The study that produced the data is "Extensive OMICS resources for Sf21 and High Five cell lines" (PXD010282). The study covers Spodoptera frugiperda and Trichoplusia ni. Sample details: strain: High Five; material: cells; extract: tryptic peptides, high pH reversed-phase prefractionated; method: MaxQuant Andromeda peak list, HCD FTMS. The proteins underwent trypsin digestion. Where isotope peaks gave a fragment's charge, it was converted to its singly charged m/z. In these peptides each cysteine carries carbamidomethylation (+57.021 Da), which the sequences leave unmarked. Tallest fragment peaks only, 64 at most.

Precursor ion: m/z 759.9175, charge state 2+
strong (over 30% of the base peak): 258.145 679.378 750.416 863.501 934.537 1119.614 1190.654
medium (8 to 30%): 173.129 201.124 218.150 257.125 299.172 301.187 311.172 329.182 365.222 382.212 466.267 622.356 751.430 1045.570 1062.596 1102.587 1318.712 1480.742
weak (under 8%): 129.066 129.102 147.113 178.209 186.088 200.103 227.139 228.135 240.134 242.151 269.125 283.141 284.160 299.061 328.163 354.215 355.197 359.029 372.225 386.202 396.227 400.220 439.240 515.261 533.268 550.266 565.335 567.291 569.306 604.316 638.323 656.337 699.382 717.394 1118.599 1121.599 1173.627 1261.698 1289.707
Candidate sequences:
- SLGAAGQALAGGVTFAK	99%
Calculated monoisotopic mass: 1517.8202 Da
Precursor error: +0.2 ppm
Share of listed intensity explained: 85%
From protein: Tripeptidyl-peptidase 2 (LOC113501996, A0A7E5WG84)
Observed mass: 1517.820 Da
Stretches of unproven order: S1-L2
Annotated peaks:
| m/z | ion |
|---|---|
| 129.066 | int GA |
| 129.102 | y(1)-H2O |
| 147.113 | y(1) |
| 173.129 | a(2) |
| 186.088 | int GQ |
| 200.103 | int QA |
| 201.124 | b(2) |
| 218.150 | y(2) |
| 240.134 | b(3)-H2O |
| 242.151 | int LGA |
| 257.125 | int AGQ |
| 258.145 | b(3) |
| 299.172 | int LAGG |
| 301.187 | a(4) |
| 311.172 | b(4)-H2O |
| 328.163 | int AAGQ |
| 329.182 | b(4) |
| 365.222 | y(3) |
| 372.225 | a(5) |
| 382.212 | b(5)-H2O |
| 400.220 | b(5) |
| 466.267 | y(4) |
| 565.335 | y(5) |
| 567.291 | b(7)-H2O |
| 622.356 | y(6) |
| 638.323 | b(8)-H2O |
| 656.337 | b(8) |
| 679.378 | y(7) |
| 750.416 | y(8) |
| 863.501 | y(9) |
| 934.537 | y(10) |
| 1045.570 | y(11)-NH3 |
| 1062.596 | y(11) |
| 1102.587 | y(12)-NH3 |
| 1119.614 | y(12) |
| 1173.627 | y(13)-NH3 |
| 1190.654 | y(13) |
| 1261.698 | y(14) |
| 1318.712 | y(15) |